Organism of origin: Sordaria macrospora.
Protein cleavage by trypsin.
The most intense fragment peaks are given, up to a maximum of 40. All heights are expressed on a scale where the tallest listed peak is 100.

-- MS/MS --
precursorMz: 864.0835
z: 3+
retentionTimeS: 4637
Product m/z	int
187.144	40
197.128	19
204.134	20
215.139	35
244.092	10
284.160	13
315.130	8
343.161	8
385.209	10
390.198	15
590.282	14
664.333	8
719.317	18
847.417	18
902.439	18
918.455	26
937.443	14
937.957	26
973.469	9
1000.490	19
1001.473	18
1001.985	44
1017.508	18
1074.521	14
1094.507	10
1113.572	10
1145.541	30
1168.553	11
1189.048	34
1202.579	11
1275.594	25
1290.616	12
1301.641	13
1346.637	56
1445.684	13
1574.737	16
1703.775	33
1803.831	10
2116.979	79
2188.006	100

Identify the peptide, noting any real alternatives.
LTSTADGAAVEEVAEEVAKEAEGEGK - 99%

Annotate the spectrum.
y2	204.134
y4	390.198
y6	590.282
y7	719.317
y8	847.417
y9	918.455
y10	1017.508
y12	1275.594
y13	1346.637
y14	1445.684
y15	1574.737
y16	1703.775
y18++	937.443
y20++	1001.473
y21	2116.979
y22	2188.006
y22++	1094.507
b2	215.139
b12	1145.541
y10-NH3	1000.490
b2-H2O	197.128
b3-H2O	284.160
b4-H2O	385.209
a2	187.144
int. ADG	244.092
int. ADGA	315.130

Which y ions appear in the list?
y2, y4, y6, y7, y8, y9, y10, y12, y13, y14, y15, y16, y18, y20, y21 and y22.

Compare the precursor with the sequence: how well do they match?
Theoretical m/z 864.0837; mass error -0.3 ppm.